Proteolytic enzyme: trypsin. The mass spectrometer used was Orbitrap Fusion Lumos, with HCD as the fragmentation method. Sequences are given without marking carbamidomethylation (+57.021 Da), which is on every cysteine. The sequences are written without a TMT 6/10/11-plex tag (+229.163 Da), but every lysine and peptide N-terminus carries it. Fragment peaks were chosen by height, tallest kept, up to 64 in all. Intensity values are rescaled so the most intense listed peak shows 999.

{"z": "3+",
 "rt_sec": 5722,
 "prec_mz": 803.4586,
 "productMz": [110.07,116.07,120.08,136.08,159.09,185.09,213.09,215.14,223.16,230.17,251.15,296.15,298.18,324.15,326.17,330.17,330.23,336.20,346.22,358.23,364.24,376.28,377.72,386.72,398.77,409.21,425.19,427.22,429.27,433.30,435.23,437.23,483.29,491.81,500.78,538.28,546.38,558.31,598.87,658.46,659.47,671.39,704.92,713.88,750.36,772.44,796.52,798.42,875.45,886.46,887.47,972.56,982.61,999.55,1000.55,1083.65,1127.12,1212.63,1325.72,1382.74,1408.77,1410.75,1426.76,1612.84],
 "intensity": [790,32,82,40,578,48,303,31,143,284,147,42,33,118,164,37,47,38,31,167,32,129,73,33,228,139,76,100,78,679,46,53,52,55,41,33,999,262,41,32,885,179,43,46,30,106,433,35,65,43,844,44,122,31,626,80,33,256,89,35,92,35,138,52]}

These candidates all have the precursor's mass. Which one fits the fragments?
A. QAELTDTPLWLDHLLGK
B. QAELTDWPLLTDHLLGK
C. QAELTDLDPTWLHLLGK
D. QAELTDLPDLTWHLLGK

D fits best. b and y ions matched in the spectrum: 15 for A, 15 for B, 20 for C and 24 for D.

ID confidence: confident
Marked peaks:
y1: 376.28
y2: 433.30
y3: 546.38
y4: 659.47
y4²⁺: 330.23
y5: 796.52
y5²⁺: 398.77
y6: 982.61
y6²⁺: 491.81
y7: 1083.65
y8²⁺: 598.87
y10²⁺: 704.92
b1: 358.23
b2: 429.27
b3: 558.31
b4: 671.39
b5: 772.44
b6: 887.47
b7: 1000.55
b9: 1212.63
b10: 1325.72
b11: 1426.76
b12: 1612.84
b13²⁺: 875.45
y6-NH3²⁺: 483.29
a7: 972.56
int(PD-CO): 185.09
int(PD): 213.09
int(LT): 215.14
int(HL-CO): 223.16
int(HL): 251.15
int(WH-CO): 296.15
int(WH): 324.15
int(DLP): 326.17
int(LTD): 330.17
int(HLL): 364.24
int(TWH): 425.19
int(TDLP): 427.22
int(WHL): 437.23
int(LTWH): 538.28
int(PDLTWH): 750.36
immonium H: 110.07
immonium W: 159.09
whole tag: 230.17